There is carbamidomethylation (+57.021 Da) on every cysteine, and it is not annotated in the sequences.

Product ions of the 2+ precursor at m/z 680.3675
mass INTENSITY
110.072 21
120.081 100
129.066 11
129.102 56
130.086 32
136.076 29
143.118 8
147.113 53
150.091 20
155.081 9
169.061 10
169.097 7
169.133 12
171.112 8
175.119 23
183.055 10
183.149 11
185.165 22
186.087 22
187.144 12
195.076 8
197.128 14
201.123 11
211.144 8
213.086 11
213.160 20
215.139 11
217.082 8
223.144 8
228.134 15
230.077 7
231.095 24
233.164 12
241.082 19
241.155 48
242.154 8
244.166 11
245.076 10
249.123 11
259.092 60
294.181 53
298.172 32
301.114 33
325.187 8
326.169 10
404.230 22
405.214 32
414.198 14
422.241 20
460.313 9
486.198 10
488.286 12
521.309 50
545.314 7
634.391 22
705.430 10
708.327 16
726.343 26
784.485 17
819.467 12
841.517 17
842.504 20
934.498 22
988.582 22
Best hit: [+27.9949]-VLGQDNAIVQFK
Chance of being right: 90%
Mods: formylation on the N-terminus
Formula: C61H98N16O19
Calculated monoisotopic mass: 1358.7194 Da
Precursor error: +0.8 ppm
Matched intensity: 58%
Cleavages seen: 10 of 11
Annotated peaks:
147.113 y1
294.181 y2
422.241 y3
521.309 y4
634.391 y5
705.430 y6
819.467 y7
934.498 y8
241.155 b2
298.172 b3
726.343 b7
129.102 y1-18
130.086 y1-17
404.230 y3-18
405.214 y3-17
223.144 b2-18
708.327 b7-18
213.160 a2
143.118 int(LG-28)
171.112 int(LG)
186.087 int(GQ)
228.134 int(VQ)
230.077 int(DN)
301.114 int(GQD)
414.198 int(LGQD)
488.286 int(IVQF)
120.081 immonium F

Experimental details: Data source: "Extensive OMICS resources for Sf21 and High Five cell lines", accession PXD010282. Species in the dataset: Spodoptera frugiperda and Trichoplusia ni. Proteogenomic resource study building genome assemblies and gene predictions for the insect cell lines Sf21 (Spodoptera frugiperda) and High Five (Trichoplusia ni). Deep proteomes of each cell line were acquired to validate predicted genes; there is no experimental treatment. Sample conditions: strain: Sf21; material: cells; extract: tryptic peptides, high pH reversed-phase prefractionated; method: MaxQuant Andromeda peak list, HCD FTMS. Protease: trypsin. Fragment peaks have been charge-reduced to 1+ wherever their charge could be determined.